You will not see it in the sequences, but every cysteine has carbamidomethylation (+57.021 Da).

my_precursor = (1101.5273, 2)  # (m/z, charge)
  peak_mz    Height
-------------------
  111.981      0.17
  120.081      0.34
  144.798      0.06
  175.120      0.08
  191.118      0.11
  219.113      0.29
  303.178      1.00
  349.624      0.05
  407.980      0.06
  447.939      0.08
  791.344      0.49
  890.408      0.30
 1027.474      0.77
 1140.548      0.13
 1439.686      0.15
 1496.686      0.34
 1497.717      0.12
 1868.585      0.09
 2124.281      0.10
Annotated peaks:
- 120.081: F immonium
- 175.120: y_1
- 191.118: a_2
- 219.113: b_2
- 303.178: y_2
- 791.344: y_7
- 890.408: y_8
- 1027.474: y_9
- 1140.548: y_10
- 1439.686: y_13
- 1496.686: y_14
Sequences that fit:
1. FALDSATGPMALHVGANMDQR | 90%
Theoretical neutral mass: 2201.0358 Da
Mass error: +1.9 ppm
Matched intensity: 85%
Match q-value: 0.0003
Measured neutral mass: 2201.040 Da

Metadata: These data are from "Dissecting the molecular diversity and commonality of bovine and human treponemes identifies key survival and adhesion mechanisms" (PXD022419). Conditions of this sample: organism: Treponema pedis; material: cell pellet. Proteins were proteolysed with trypsin. The instrument used was Q Exactive.